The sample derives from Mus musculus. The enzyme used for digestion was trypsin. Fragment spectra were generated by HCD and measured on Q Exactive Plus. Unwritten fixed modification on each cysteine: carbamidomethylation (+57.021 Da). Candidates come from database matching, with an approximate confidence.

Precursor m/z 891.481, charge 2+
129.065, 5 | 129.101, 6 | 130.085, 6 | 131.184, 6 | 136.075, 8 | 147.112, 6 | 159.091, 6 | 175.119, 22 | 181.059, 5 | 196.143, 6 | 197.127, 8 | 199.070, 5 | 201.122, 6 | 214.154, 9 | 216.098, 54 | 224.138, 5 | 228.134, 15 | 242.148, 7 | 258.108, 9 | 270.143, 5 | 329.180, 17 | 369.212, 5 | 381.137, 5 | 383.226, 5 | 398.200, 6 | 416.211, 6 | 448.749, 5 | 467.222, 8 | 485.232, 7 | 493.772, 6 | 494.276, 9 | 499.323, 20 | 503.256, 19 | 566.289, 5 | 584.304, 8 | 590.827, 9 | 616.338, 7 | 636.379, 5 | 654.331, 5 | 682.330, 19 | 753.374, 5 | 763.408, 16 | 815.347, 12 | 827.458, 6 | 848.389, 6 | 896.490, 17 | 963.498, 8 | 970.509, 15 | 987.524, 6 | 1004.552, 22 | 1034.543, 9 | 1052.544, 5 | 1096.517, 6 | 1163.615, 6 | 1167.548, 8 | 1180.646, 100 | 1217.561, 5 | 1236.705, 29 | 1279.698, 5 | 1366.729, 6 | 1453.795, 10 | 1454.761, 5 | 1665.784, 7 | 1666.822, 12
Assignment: SQISSVPIGYNHPALAK
P(correct): 0.99
Alternative assignments: n/a
Calculated mass: 1780.9472 Da
Explained intensity: 51%
Bond coverage: 9 of 16
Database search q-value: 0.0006
Protein's organism: Mus musculus
Annotated peaks:
y1: 147.112
y5: 499.323
y6: 636.379
y9: 970.509
y11: 1180.646
y11++: 590.827
y12: 1279.698
y13: 1366.729
y14: 1453.795
b2: 216.098
b3: 329.180
b4: 416.211
y1-H2O: 129.101
y1-NH3: 130.085
y2-NH3: 201.122
y11-NH3: 1163.615
b2-NH3: 199.070
b4-H2O: 398.200
b5-H2O: 485.232
b6-H2O: 584.304
b7-NH3: 682.330
VP internal: 197.127
QI-CO internal: 214.154
QI internal: 242.148
imm. Y: 136.075